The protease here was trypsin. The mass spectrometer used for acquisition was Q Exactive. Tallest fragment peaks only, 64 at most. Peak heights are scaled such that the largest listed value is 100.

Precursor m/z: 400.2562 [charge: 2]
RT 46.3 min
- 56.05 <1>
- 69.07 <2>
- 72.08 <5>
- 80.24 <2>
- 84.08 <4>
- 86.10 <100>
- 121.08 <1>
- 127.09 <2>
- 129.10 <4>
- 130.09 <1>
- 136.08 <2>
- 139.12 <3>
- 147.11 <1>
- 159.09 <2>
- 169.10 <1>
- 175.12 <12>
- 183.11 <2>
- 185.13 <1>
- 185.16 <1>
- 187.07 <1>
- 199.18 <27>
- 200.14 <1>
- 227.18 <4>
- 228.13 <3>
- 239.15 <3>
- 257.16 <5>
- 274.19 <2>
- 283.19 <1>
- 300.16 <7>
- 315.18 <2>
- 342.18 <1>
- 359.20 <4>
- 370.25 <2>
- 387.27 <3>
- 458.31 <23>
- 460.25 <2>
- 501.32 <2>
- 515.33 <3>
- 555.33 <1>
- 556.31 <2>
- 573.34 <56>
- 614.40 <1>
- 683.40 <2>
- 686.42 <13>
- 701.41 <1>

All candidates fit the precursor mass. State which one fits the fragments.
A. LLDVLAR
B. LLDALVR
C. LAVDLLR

LLDALVR, labeled B. Looking at matched b and y ions, we get 5 for A, 7 for B and 3 for C.

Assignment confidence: 99%
Explained peaks: 86.10 (immonium L/I), 573.34 (y5+), 199.18 (a2+), 458.31 (y4+), 686.42 (y6+), 175.12 (y1+), 300.16 (internal LDA), 257.16 (y2-NH3+), 72.08 (immonium V), 227.18 (b2+), 387.27 (y3+), 274.19 (y2+), 556.31 (y5-NH3+), 370.25 (y3-NH3+), 187.07 (internal DA), 555.33 (y5-H2O+), 185.13 (internal AL)